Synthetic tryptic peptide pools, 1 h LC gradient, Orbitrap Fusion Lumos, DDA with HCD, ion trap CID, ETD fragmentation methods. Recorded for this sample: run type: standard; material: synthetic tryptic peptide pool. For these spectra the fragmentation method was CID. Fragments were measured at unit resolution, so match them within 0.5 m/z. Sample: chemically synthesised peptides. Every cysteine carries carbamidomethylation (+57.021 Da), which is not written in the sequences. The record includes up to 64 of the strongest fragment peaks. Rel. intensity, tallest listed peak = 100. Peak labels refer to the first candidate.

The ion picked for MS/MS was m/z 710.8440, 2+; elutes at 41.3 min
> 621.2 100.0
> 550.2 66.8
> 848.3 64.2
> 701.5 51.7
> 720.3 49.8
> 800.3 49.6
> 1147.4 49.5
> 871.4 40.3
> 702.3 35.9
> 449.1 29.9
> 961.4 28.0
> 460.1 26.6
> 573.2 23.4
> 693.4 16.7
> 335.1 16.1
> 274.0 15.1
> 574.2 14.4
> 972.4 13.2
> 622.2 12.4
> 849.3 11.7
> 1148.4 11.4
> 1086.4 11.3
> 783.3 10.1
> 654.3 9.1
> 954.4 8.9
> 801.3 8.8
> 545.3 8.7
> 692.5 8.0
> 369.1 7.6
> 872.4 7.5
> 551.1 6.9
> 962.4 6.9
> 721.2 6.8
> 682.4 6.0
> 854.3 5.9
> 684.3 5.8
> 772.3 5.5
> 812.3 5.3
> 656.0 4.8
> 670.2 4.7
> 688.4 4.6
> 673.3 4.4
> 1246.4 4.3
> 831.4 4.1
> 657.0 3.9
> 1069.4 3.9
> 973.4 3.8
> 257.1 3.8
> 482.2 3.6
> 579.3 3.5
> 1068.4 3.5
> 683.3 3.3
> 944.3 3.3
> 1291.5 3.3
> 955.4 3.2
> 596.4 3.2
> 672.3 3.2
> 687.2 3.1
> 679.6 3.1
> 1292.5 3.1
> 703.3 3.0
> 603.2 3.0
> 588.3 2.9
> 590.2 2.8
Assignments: 257.1 b2-NH3, 274.0 b2, 335.1 y2, 449.1 y3, 460.1 b3, 545.3 a4, 550.2 y4, 551.1 y4 13C, 573.2 b4, 603.2 y5-H2O, 621.2 y5, 622.2 y5 13C, 654.3 y10^2, 673.3 a5, 684.3 b5-NH3, 701.5 parent-H2O^2, 720.3 y6, 721.2 y6 13C, 772.3 a6, 783.3 b6-NH3, 800.3 b6, 801.3 b6 13C, 831.4 y7-NH3, 848.3 y7, 849.3 y7 13C, 854.3 b7-NH3, 871.4 b7, 872.4 b7 13C, 954.4 b8-H2O, 961.4 y8, 962.4 y8 13C, 972.4 b8, 973.4 b8 13C, 1068.4 b9-H2O, 1069.4 b9-NH3, 1086.4 b9, 1147.4 y9, 1148.4 y9 13C, 1246.4 b10
Best match: LCWLQVATNCR
Est. probability: 0.99
Modified residues: only the fixed ones
Molecular formula: C60H97N19O17S2
Calculated mass: 1419.6751 Da
Error: -1.2 ppm
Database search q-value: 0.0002
Residues the ladder does not order: none